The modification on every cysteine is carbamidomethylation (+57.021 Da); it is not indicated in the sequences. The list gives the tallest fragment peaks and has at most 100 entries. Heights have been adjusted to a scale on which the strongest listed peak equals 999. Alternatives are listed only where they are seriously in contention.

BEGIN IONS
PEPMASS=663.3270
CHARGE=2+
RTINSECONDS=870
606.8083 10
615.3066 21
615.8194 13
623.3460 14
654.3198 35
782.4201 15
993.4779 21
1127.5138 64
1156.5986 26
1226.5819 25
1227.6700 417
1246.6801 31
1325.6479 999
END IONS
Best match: VVTQRS(ph)EIGEK
Est. probability: 0.65
Close rivals: VVT(ph)QRSEIGEK (0.25)
Protein match: Centrosomal protein of 170 kDa (CEP170, Q5SW79)
Identified fragments (top candidate): 1127.5138 -> y9 | 1226.5819 -> y10 +V | 993.4779 -> b8 | 782.4201 -> b7-H3PO4 | 654.3198 -> p-H2O++ | 1325.6479 -> p

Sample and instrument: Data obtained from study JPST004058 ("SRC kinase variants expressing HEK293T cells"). Species sampled: Homo sapiens. Sample details: strain: HEK293T; material: cell lysate; extract: TiO2 phosphopeptide enrichment. The digest was prepared with trypsin.